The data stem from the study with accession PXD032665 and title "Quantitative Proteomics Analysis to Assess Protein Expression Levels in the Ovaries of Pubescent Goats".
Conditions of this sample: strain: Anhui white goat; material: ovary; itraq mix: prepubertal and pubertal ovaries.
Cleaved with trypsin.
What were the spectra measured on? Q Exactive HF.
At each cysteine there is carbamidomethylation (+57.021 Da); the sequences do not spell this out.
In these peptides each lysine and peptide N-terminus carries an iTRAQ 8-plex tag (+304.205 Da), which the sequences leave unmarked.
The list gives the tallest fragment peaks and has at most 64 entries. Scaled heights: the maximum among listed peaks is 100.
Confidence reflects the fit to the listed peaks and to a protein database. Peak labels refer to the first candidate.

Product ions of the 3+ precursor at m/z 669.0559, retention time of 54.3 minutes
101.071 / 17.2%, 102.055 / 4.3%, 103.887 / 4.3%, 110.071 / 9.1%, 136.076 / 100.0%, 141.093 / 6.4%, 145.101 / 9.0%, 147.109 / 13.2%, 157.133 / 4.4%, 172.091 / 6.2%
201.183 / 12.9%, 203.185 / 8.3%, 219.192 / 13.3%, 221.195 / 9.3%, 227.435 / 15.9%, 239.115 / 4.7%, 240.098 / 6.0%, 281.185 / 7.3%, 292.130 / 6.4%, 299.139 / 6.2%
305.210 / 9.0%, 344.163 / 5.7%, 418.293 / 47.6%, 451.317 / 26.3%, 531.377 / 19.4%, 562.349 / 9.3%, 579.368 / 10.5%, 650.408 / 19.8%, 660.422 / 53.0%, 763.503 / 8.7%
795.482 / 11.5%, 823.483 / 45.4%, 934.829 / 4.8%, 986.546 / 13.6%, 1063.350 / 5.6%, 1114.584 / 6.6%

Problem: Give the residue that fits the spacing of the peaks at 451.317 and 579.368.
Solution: The match is glutamine (Q): gap 128.051, residue mass 128.059.

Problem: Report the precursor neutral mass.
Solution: Using (m/z − 1.00728) × 3, the mass is 2004.146 Da.

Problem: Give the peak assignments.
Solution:
y1+ +K: 451.32
y2+ +Q: 579.37
y3+ +A: 650.41
y4+ +L: 763.50
b1+ +L: 418.29
b2+ +I: 531.38
b3+ +E: 660.42
b4+ +Y: 823.48
b5+ +Y: 986.55
y2-NH3+: 562.35
int. YQ: 292.13
imm(Q): 101.07
imm(E): 102.06
imm(Y): 136.08
cleaved tag: 305.21

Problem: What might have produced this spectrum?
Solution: LIEYYQQLAQK (confidence 0.99)

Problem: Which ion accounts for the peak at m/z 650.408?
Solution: Peak at m/z 650.408, assigned y3+: the last 3 residues (AQK), charge 1+.

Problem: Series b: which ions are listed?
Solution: b1, b2, b3, b4 and b5.